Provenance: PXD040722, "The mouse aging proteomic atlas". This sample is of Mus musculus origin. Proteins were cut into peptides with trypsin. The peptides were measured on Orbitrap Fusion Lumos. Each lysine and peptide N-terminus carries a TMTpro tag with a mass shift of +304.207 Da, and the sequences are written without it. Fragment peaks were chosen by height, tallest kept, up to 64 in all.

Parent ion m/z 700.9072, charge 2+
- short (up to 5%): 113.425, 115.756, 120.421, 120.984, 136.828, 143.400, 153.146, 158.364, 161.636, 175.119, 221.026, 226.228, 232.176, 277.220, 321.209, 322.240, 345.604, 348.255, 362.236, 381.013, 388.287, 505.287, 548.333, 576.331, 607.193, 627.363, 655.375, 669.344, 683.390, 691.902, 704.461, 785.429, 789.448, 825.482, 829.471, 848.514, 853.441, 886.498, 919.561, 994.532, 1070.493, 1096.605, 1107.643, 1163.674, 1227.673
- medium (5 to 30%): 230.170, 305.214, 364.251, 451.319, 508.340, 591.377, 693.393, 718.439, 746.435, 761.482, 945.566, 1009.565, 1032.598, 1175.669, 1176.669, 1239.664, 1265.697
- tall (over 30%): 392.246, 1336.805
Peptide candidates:
- SPSGLM[Oxidation]GK	98%
Modifications: oxidation on M6
Chemical formula: C48[13C]14H107N11[15N]4O18S
Monoisotopic mass: 1399.7990 Da
Error: +0.6 ppm
Bond coverage: 5 of 7
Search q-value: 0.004
Protein: Microtubule-associated protein (Map4, A0A0G2JFH2)
Neutral mass: 1399.800 Da
Order not shown by the fragments: P2-S3, G4-L5
Matched peaks:
ion	m/z
b1	392.246
y7-CH4SO	945.566
y2	508.340
tag ion	305.214
y3-CH4SO	591.377
y7	1009.565
a1	364.251
b5	746.435
a5	718.439
y5-CH4SO	761.482
y1	451.319
b3	576.331
b6-CH4SO	829.471
y3	655.375
y5	825.482
y4-CH4SO	704.461
b7-CH4SO	886.498
a3	548.333
y7²⁺	505.287
p-H2O²⁺	691.902
y6-CH4SO	848.514